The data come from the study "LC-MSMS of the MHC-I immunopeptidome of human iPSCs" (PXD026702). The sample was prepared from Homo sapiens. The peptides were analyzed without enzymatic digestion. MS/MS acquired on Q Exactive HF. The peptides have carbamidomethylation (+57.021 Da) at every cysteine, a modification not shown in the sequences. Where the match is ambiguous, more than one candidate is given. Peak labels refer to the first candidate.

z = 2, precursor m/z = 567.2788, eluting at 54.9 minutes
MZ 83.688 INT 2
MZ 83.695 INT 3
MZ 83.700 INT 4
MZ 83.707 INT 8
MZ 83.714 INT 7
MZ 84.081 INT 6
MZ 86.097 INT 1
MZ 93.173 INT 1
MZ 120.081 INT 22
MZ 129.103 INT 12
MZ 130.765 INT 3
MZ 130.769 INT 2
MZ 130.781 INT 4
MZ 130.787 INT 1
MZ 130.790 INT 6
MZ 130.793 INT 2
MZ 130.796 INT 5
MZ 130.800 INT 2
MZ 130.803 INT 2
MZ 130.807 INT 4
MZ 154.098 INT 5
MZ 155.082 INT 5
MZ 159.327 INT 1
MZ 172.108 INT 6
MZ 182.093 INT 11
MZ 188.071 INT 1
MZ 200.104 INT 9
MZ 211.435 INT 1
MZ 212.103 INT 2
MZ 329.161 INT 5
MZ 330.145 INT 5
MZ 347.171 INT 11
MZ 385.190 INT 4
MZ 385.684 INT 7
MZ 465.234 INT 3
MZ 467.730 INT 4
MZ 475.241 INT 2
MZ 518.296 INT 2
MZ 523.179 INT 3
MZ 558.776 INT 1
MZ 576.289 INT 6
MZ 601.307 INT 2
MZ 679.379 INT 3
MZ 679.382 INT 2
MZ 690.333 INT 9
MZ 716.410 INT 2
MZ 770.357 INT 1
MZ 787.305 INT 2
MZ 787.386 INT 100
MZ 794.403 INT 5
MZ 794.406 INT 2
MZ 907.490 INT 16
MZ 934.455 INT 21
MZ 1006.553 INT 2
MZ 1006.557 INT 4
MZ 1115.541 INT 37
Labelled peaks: 120.08 immonium F; 172.11 a2; 182.09 b2-H2O; 200.10 b2; 212.10 int PN; 329.16 b3-H2O; 330.15 b3-NH3; 347.17 b3; 385.19 y6-H2O^2+; 385.68 y6-NH3^2+; 465.23 b8^2+; 467.73 y7^2+; 475.24 y3; 576.29 y4; 690.33 y5; 770.36 y6-NH3; 787.39 y6; 934.46 y7
Best match: QAFPNTNRW (99%)
PTMs: none | Molecular formula: C51H72N16O14 | Calculated monoisotopic mass: 1132.5414 Da | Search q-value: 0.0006 | Protein match: Elongation factor 1-gamma (EEF1G, P26641) | Location: 182-190 | Protein's organism: Homo sapiens | Precursor neutral mass: 1132.543 Da